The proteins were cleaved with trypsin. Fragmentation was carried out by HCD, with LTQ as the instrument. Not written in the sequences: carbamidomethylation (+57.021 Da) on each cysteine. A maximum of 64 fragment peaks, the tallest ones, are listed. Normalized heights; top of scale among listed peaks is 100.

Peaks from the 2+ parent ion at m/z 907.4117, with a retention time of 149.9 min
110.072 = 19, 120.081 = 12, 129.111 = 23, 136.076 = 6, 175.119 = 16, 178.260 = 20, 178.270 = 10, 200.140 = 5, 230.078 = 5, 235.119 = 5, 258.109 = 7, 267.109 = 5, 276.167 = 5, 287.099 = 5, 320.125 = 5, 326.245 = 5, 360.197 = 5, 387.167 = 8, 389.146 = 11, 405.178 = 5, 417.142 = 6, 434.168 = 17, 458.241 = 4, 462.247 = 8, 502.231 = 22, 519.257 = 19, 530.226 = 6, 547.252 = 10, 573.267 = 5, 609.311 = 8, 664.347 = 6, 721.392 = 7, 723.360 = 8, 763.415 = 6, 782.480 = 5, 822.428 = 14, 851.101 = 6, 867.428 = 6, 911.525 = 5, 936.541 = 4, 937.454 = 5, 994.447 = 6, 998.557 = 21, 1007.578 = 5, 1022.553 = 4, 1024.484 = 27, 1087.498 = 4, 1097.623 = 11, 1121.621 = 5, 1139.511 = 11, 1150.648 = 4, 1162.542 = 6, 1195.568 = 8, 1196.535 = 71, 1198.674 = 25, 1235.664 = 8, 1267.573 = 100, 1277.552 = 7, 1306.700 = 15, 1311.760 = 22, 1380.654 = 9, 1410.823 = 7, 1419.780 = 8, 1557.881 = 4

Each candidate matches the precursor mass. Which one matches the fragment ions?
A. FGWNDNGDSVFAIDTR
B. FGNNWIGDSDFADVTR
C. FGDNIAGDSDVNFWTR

It's C: FGDNIAGDSDVNFWTR. Totals of matched b and y ions: 2 for A, 3 for B and 15 for C.

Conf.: 0.99
Peak assignments: 120.081 imm(F), 175.119 y_1, 230.078 internal DN, 276.167 y_2, 287.099 internal GDN, 320.125 b_3, 417.142 b_4-NH3, 434.168 b_4, 462.247 y_3, 519.257 a_5, 530.226 b_5-NH3, 547.252 b_5, 609.311 y_4, 723.360 y_5, 822.428 y_6, 937.454 y_7, 1024.484 y_8, 1139.511 y_9, 1196.535 y_10, 1267.573 y_11, 1380.654 y_12